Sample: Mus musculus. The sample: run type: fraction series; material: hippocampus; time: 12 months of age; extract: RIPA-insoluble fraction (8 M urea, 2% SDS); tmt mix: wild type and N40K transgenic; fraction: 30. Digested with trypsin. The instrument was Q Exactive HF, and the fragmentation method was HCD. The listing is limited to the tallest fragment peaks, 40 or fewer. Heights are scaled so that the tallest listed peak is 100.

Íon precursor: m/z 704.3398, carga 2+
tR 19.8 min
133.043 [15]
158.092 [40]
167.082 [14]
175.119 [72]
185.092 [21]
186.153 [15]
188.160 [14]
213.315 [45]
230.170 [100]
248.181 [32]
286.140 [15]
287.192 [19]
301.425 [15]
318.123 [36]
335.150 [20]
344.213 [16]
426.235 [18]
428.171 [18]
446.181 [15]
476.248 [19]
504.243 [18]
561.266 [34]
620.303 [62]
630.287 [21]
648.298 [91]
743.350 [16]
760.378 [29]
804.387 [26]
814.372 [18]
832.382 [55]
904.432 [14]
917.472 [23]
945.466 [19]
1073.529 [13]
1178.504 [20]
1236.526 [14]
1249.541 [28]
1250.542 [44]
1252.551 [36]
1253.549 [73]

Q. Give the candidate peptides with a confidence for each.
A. [TMT6plex]-GGC[Carbamidomethyl]GSPSLQC[Carbamidomethyl]R (prob. 99%)

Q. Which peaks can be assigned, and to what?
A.
133.043,immonium C(cam)
158.092,y1-NH3
167.082,int(SP-H2O)
175.119,y1
185.092,int(SP)
230.170,cleaved tag
287.192,b1
318.123,y2-NH3
335.150,y2
344.213,b2
426.235,int(PSLQ)
446.181,y3-NH3
476.248,a3
504.243,b3
561.266,b4
620.303,a5
630.287,b5-H2O
648.298,b5
743.350,y6-NH3
760.378,y6
804.387,a7
814.372,b7-H2O
832.382,b7
904.432,y8
917.472,a8
945.466,b8
1073.529,b9